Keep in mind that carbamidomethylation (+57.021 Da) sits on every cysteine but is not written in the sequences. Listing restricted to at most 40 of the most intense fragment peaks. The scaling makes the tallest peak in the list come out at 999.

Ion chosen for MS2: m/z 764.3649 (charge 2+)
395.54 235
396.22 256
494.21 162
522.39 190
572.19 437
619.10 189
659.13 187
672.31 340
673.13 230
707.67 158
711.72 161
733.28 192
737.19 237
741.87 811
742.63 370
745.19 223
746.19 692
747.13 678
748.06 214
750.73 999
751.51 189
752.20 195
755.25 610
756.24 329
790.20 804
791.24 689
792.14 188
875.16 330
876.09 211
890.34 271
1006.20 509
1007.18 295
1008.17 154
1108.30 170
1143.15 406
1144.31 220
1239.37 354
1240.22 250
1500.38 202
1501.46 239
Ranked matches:
#1 LASIHMENVEDNR, probability 0.99
Mods: none
Theoretical neutral mass: 1526.7147 Da
Explained intensity: 37%
Bond coverage: 7 of 12
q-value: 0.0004
From protein: Fructose-bisphosphate aldolase (KP509_13G046200, A0A8T2TD91)
Position in protein: 39-51
Species: Ceratopteris richardii
Precursor neutral mass: 1526.715 Da
Order not fixed by the main ion series: S3-I4, N8-D11, N12-R13
Assignments:
395.54 235 n/a
396.22 256 n/a
494.21 162 a5+
522.39 190 n/a
572.19 437 y9++
619.10 189 n/a
659.13 187 n/a
672.31 340 y11++
673.13 230 n/a
707.67 158 y12++
711.72 161 n/a
733.28 192 n/a
737.19 237 n/a
741.87 811 n/a
742.63 370 n/a
745.19 223 n/a
746.19 692 y6+
747.13 678 n/a
748.06 214 n/a
750.73 999 n/a
751.51 189 n/a
752.20 195 n/a
755.25 610 precursor-H2O++
756.24 329 n/a
790.20 804 n/a
791.24 689 n/a
792.14 188 n/a
875.16 330 y7+
876.09 211 y7+ isotope
890.34 271 n/a
1006.20 509 y8+
1007.18 295 y8+ isotope
1008.17 154 n/a
1108.30 170 n/a
1143.15 406 y9+
1144.31 220 y9+ isotope
1239.37 354 b11+
1240.22 250 b11+ isotope
1500.38 202 n/a
1501.46 239 n/a

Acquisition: The biological source of the sample is Ceratopteris richardii. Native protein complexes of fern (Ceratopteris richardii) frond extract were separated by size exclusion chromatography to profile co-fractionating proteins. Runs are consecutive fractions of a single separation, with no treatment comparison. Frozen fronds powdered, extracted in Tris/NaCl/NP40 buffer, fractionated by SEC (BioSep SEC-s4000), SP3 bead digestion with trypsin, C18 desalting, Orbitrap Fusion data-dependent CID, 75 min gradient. The sample: run type: fraction series; material: frond extract; extract: native extract, size exclusion chromatography. Proteolysis: trypsin. Source instrument: Orbitrap Fusion. Fragment tolerance: 0.5 m/z.